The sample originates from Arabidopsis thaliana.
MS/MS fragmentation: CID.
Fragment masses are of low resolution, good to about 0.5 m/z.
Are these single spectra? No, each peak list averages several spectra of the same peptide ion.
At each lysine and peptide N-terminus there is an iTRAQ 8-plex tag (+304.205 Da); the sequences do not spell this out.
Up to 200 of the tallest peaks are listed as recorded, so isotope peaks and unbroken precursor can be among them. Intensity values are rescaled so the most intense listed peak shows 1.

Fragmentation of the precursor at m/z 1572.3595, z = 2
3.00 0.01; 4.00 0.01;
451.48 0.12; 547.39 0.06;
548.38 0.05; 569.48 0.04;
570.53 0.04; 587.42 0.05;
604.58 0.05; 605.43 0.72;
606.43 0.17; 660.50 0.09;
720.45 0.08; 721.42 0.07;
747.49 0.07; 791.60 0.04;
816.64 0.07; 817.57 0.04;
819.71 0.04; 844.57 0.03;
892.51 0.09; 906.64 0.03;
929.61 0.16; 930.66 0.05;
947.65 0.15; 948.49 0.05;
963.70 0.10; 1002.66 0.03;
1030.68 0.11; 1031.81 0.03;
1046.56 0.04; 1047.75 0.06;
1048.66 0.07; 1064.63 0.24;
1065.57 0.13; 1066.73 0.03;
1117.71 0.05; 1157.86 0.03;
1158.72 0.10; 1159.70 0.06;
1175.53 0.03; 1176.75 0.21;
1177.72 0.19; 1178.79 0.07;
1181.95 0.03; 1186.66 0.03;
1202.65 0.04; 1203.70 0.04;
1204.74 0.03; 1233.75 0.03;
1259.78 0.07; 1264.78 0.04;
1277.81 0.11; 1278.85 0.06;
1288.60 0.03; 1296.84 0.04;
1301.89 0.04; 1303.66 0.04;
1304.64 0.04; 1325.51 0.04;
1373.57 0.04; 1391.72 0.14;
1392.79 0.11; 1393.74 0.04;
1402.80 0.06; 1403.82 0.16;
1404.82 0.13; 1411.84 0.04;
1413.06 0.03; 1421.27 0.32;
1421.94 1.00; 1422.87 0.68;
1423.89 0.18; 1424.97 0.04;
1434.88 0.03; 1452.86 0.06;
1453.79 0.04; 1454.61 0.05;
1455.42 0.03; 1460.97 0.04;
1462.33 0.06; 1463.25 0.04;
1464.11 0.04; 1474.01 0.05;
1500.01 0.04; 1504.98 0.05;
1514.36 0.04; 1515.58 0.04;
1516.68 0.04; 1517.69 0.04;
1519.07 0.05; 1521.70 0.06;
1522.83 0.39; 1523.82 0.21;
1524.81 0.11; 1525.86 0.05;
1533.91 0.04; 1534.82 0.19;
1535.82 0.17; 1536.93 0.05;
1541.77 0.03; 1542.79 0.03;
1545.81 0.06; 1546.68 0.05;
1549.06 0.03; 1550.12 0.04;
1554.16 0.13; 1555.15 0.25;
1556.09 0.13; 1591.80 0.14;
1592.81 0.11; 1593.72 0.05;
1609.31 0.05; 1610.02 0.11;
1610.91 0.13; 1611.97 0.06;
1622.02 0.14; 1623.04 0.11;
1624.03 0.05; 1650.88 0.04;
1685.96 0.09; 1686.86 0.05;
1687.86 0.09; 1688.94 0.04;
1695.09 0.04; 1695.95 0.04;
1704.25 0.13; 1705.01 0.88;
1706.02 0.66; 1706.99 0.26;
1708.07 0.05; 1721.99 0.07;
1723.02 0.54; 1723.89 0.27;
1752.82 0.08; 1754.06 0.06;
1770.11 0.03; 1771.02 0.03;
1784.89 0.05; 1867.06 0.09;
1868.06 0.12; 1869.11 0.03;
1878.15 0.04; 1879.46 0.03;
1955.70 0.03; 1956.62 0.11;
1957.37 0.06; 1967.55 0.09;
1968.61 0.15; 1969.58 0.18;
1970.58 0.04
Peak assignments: 451.48: y1, 548.38: y2, 605.43: y3, 720.45: y4, 791.60: y5, 892.51: y6, 963.70: y7, 1064.63: y8, 1177.72: y9, 1421.94: y11, 1534.82: y12, 1622.02: y13, 1867.06: y15, 547.39: b2, 660.50: b3, 747.49: b4, 947.65: b6, 1048.66: b7, 1176.75: b8, 1277.81: b9, 1391.72: b10, 1522.83: b11, 1610.02: b12, 1723.02: b13, 587.42: y3-H2O, 1046.56: y8-H2O, 1403.82: y11-H2O, 816.64: b5-H2O, 929.61: b6-H2O, 1030.68: b7-H2O, 1158.72: b8-H2O, 1259.78: b9-H2O, 1504.98: b11-H2O, 1591.80: b12-H2O, 1705.01: b13-H2O, 606.43: y3 isotope, 817.57: b5-H2O isotope, 930.66: b6-H2O isotope, 948.49: b6 isotope, 1031.81: b7-H2O isotope, 1065.57: y8 isotope, 1178.79: y9 isotope, 1278.85: b9 isotope, 1392.79: b10 isotope, 1422.87: y11 isotope, 1523.82: b11 isotope, 1535.82: y12 isotope, 1592.81: b12-H2O isotope, 1610.91: b12 isotope, 1623.04: y13 isotope, 1706.02: b13-H2O isotope, 1723.89: b13 isotope, 1868.06: y15 isotope
Leading candidate: IELSSLTQTNMSLPFITATADGPK, 0.99
Mods: only the fixed ones | Molecular formula: C125[13C]14H231N33[15N]2O44S | Calculated monoisotopic mass: 3142.7045 Da | Matched intensity: 63% | Cleavages seen: 20 of 23